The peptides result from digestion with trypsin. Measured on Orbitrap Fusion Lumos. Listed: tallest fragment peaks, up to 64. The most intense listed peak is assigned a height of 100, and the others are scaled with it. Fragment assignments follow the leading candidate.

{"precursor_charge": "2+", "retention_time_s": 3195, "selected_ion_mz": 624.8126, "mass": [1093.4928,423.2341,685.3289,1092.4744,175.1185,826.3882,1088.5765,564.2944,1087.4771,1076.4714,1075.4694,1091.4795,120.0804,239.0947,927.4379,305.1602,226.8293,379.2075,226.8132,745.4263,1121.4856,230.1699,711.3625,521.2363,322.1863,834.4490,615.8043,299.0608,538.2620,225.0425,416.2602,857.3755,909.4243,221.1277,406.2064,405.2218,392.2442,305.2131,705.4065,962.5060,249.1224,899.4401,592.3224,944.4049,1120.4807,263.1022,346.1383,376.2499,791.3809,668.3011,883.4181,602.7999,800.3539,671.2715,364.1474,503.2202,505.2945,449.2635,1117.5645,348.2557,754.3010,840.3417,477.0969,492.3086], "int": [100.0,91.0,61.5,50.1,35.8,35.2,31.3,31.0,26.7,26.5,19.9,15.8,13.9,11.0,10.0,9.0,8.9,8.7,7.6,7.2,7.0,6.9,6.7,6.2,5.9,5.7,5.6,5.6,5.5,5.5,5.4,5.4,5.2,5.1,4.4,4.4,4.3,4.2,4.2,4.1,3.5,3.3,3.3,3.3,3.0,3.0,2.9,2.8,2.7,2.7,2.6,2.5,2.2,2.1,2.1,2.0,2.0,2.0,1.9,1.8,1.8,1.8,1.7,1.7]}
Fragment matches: 175.1185 [y(1) +R]; 322.1863 [y(2) +F]; 423.2341 [y(3) +T]; 538.2620 [y(4) +D]; 685.3289 [y(5) +F]; 800.3539 [y(6) +D]; 857.3755 [y(7) +G]; 392.2442 [b(1) +[TMTpro]-S]; 449.2635 [b(2) +G]; 564.2944 [b(3) +D]; 711.3625 [b(4) +F]; 826.3882 [b(5) +D]; 927.4379 [b(6) +T]; 305.1602 [y(2)-NH3]; 405.2218 [y(3)-H2O]; 406.2064 [y(3)-NH3]; 521.2363 [y(4)-NH3]; 668.3011 [y(5)-NH3]; 840.3417 [y(7)-NH3]; 909.4243 [b(6)-H2O]; 899.4401 [a(6)]; 615.8043 [p-H2O++]; 221.1277 [TF-CO internal]; 249.1224 [TF internal]; 263.1022 [DF internal]; 346.1383 [FDT-H2O internal]; 364.1474 [FDT internal]; 120.0804 [F immonium]; 305.2131 [intact tag]
Suggested sequence: [TMTpro]-SGDFDTFR - near certain, 99%
Error: -0.0 ppm | Matched intensity: 49% | Backbone bonds with an ion: 7 of 7 | Stretches of unproven order: none
Probable second peptide in the scan: [TMTpro]-AESLEQLR, charge 2, m/z 625.36; its peaks: 416.2602 [y(3)]; 505.2945 [b(2)]; 592.3224 [b(3)]; 705.4065 [b(4)]; 834.4490 [b(5)]; 962.5060 [b(6)]